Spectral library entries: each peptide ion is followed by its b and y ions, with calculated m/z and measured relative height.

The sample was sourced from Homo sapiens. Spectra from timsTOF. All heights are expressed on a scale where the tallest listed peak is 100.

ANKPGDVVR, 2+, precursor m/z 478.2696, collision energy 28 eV
mass = 314.182; intensity = 64; label = b(3)
mass = 373.256; intensity = 41; label = y(3)
mass = 411.235; intensity = 44; label = b(4)
mass = 545.304; intensity = 94; label = y(5)
mass = 642.357; intensity = 100; label = y(6)
mass = 770.452; intensity = 26; label = y(7)
mass = 781.420; intensity = 54; label = b(8)

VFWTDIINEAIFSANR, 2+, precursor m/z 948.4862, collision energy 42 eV
mass = 360.199; intensity = 58; label = y(3)
mass = 447.231; intensity = 100; label = y(4)
mass = 594.299; intensity = 86; label = y(5)
mass = 649.298; intensity = 100; label = b(5)
mass = 707.383; intensity = 72; label = y(6)
mass = 762.382; intensity = 42; label = b(6)
mass = 778.421; intensity = 54; label = y(7)
mass = 907.463; intensity = 92; label = y(8)
mass = 1021.506; intensity = 36; label = y(9)
mass = 1134.590; intensity = 42; label = y(10)
mass = 1247.674; intensity = 41; label = y(11)
mass = 1362.701; intensity = 42; label = y(12)

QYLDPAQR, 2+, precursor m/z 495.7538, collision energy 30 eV
mass = 374.215; intensity = 28; label = y(3)
mass = 405.213; intensity = 35; label = b(3)
mass = 471.267; intensity = 54; label = y(4)
mass = 586.294; intensity = 31; label = y(5)
mass = 699.378; intensity = 100; label = y(6)
mass = 862.442; intensity = 37; label = y(7)

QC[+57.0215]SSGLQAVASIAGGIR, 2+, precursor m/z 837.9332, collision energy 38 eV
mass = 288.203; intensity = 23; label = y(2)
mass = 289.096; intensity = 44; label = b(2)
mass = 345.224; intensity = 34; label = y(3)
mass = 376.129; intensity = 26; label = b(3)
mass = 402.246; intensity = 27; label = y(4)
mass = 463.161; intensity = 11; label = b(4)
mass = 473.283; intensity = 23; label = y(5)
mass = 520.182; intensity = 28; label = b(5)
mass = 586.367; intensity = 17; label = y(6)
mass = 633.266; intensity = 13; label = b(6)
mass = 673.399; intensity = 48; label = y(7)
mass = 744.436; intensity = 90; label = y(8)
mass = 761.325; intensity = 35; label = b(7)
mass = 832.362; intensity = 31; label = b(8)
mass = 843.505; intensity = 100; label = y(9)
mass = 914.542; intensity = 49; label = y(10)
mass = 931.430; intensity = 32; label = b(9)
mass = 1002.467; intensity = 43; label = b(10)
mass = 1042.600; intensity = 65; label = y(11)
mass = 1089.499; intensity = 12; label = b(11)
mass = 1155.684; intensity = 9; label = y(12)
mass = 1202.583; intensity = 16; label = b(12)
mass = 1212.706; intensity = 22; label = y(13)
mass = 1273.620; intensity = 8; label = b(13)
mass = 1299.738; intensity = 19; label = y(14)
mass = 1330.642; intensity = 13; label = b(14)
mass = 1386.770; intensity = 17; label = y(15)

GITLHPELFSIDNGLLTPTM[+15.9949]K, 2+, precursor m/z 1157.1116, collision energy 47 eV
mass = 492.249; intensity = 45; label = y(4)
mass = 522.303; intensity = 100; label = b(5)
mass = 861.483; intensity = 63; label = b(8)
mass = 990.529; intensity = 92; label = y(9)
mass = 1095.583; intensity = 52; label = b(10)
mass = 1305.672; intensity = 62; label = y(12)